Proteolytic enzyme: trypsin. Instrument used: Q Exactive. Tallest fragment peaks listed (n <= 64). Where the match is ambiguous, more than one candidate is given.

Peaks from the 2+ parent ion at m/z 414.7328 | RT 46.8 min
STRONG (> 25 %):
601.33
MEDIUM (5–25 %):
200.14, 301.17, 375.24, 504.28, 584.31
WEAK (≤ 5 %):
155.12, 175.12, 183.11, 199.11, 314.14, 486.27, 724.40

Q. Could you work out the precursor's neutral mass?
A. The value is 827.451 Da, the product of (m/z − 1.00728) and 2.

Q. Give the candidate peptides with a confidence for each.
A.
* NLPESLR (confidence 99%)

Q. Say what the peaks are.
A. 175.12 = y1 | 200.14 = a2 | 301.17 = y5++ | 314.14 = int(PES) | 375.24 = y3 | 486.27 = y4-H2O | 504.28 = y4 | 584.31 = y5-NH3 | 601.33 = y5

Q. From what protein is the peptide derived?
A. Mimecan (OGN, P20774), residues 231 to 237 (not unique: other genes encoding it, 1).

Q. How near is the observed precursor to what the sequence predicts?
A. From the calculated m/z, 414.7323, an error of +1.1 ppm follows.

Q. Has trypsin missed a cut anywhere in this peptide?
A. No missed sites.